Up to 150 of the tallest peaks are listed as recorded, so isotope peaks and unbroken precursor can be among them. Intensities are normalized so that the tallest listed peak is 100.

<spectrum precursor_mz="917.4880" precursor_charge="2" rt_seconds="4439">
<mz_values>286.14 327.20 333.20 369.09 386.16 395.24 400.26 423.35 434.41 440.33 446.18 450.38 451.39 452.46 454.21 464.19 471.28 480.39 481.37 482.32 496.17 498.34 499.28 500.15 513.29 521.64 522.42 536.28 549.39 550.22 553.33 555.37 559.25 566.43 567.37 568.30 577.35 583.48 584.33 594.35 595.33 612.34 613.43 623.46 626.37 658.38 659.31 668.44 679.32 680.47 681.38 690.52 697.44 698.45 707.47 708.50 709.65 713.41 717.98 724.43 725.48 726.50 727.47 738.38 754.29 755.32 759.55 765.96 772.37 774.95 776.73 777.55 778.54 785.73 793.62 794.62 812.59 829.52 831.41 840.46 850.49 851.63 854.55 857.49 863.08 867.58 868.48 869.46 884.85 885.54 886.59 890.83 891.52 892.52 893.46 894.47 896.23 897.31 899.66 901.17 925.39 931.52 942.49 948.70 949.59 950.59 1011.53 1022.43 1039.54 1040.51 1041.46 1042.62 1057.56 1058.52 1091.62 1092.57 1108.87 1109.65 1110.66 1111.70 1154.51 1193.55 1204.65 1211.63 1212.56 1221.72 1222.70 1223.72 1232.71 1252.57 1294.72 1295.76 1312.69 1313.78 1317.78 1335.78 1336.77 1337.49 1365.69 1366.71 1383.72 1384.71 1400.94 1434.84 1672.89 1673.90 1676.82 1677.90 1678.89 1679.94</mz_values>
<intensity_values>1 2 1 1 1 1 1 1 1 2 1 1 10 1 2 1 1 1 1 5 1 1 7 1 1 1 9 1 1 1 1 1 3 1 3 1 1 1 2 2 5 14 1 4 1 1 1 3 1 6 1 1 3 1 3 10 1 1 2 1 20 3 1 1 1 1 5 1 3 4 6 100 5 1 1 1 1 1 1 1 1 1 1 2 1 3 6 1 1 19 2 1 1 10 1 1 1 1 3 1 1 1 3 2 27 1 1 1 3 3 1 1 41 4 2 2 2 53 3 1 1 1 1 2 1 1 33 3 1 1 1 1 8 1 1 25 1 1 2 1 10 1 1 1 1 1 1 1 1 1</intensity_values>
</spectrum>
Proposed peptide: GDINVLLC[Carbamidomethyl]GDPGTAK[TMTpro]
Certainty: 99%
Next best: nothing close
Modifications: carbamidomethylation on C8 and a TMTpro tag on K15; Molecular formula: C72[13C]7H133N19[15N]2O26S; Monoisotopic mass: 1832.9627 Da; Precursor mass error: -0.7 ppm; Explained intensity: 83%; Cleavages seen: 12 of 14; Protein match: DNA replication licensing factor MCM2 (MCM2, P49736); Neutral mass: 1832.961 Da; Stretches of unproven order: G1-I3
Identified fragments: y1 451.39, y2 522.42, y3 623.46, y4 680.47, y5 777.55, y6 892.52, y7 949.59, y8 1109.65, y9 1222.70, y10 1335.78, y10 2+ 668.44, y11 2+ 717.98, y12 2+ 774.95, b5 499.28, b6 612.34, b7 725.48, b8 885.54, b9 942.49, b10 1057.56, b12 1211.63, b13 1312.69, b14 1383.72, y5-H2O 759.55, y8-H2O 1091.62, b5-NH3 482.32, b6-NH3 595.33, b7-H2O 707.47, b7-NH3 708.50, b8-H2O 867.58, b8-NH3 868.48, b10-H2O 1039.54, b14-H2O 1365.69, a7 697.44, y1 iso1 452.46, b5 iso1 500.15, b6 iso1 613.43, y4 iso1 681.38, b7-NH3 iso1 709.65, b7 iso1 726.50, y5 iso1 778.54, b8-NH3 iso1 869.46, b8 iso1 886.59, y6 iso1 893.46, y7 iso1 950.59, b10 iso1 1058.52, y8 iso1 1110.66, b12 iso1 1212.56, y9 iso1 1223.72, b13 iso1 1313.78, y10 iso1 1336.77, b14 iso1 1384.71

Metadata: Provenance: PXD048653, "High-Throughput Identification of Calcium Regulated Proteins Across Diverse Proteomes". Source organism: Homo sapiens. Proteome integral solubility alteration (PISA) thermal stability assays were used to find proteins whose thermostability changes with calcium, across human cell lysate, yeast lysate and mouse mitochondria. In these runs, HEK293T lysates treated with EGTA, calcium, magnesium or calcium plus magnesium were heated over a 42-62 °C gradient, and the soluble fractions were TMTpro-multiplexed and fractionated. Recorded for this sample: strain: HEK293T; material: cell lysate, soluble fraction after heating; treatment: thermal gradient 42-62 °C (PISA); fraction: 2. Protease for the digest: trypsin. MS/MS on Orbitrap Eclipse, fragmentation by CID. Expect fragment mass errors of up to 0.5 m/z.